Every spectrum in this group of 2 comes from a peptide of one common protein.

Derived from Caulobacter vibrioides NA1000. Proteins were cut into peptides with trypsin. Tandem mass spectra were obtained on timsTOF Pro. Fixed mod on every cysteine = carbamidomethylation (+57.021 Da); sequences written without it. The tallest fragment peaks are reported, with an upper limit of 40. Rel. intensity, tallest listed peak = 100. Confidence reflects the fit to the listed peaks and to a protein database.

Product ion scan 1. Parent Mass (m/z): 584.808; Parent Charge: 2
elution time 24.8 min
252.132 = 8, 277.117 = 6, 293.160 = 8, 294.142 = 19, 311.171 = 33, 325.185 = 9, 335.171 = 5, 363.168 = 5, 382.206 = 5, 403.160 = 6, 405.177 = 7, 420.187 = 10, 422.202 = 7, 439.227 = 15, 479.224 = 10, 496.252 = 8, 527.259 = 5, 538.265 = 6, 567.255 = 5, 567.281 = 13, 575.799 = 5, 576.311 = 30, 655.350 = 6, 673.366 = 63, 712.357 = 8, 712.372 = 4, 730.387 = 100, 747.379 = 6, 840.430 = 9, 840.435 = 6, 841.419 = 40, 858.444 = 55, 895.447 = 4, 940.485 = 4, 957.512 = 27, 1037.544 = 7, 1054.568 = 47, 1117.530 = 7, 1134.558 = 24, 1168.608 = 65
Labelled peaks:
- y5, 576.311
- y6, 673.366
- y7, 730.387
- y8, 858.444
- y9, 957.512
- y10, 1054.568
- b3, 311.171
- b4, 439.227
- b5, 496.252
- b8, 747.379
- y8-NH3, 841.419
- y9-NH3, 940.485
- y10-NH3, 1037.544
- b3-H2O, 293.160
- b3-NH3, 294.142
- b4-NH3, 422.202
- b5-NH3, 479.224
- parent-H2O++, 575.799
- parent, 1168.608
- int GPP, 252.132
- int PVQ, 325.185
- int PVQG, 382.206
- int PPGFQ, 527.259
Possible identities: {"NPVQGPPGFQK": "high, 99%"}

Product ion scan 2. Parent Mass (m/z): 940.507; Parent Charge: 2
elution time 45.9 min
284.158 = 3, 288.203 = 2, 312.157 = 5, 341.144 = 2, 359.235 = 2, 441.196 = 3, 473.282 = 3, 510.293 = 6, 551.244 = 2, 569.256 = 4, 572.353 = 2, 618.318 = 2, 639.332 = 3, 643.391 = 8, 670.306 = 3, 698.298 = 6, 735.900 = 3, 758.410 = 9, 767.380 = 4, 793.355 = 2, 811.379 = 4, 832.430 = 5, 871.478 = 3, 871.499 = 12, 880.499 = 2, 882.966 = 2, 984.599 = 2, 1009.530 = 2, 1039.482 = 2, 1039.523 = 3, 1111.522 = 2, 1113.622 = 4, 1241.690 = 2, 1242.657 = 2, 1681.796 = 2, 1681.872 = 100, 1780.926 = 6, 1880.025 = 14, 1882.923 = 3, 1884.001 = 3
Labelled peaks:
- y2, 288.203
- y3, 359.235
- y4, 473.282
- y5, 572.353
- y6, 643.391
- y7, 758.410
- y8, 871.499
- y9, 984.599
- y10, 1113.622
- y11, 1241.690
- y15, 1681.872
- y16, 1780.926
- b5, 510.293
- b6, 639.332
- b7, 767.380
- b9, 1009.530
- y15-H2O++, 832.430
- int VPD, 312.157
- int PDVE, 441.196
- int PDVEQ, 569.256
- int PDVEQE, 698.298
Possible identities: {"VVPDVEQEIIDAVNALR": "high, 99%"}

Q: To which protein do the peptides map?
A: Competence/damage-inducible protein CinA (CCNA_02756, A0A0H3CBF9).

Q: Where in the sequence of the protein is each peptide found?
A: VVPDVEQEIIDAVNALR (45-61), NPVQGPPGFQK (129-139).

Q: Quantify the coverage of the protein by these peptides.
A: The coverage comes to 28 of 252 residues, or 11%.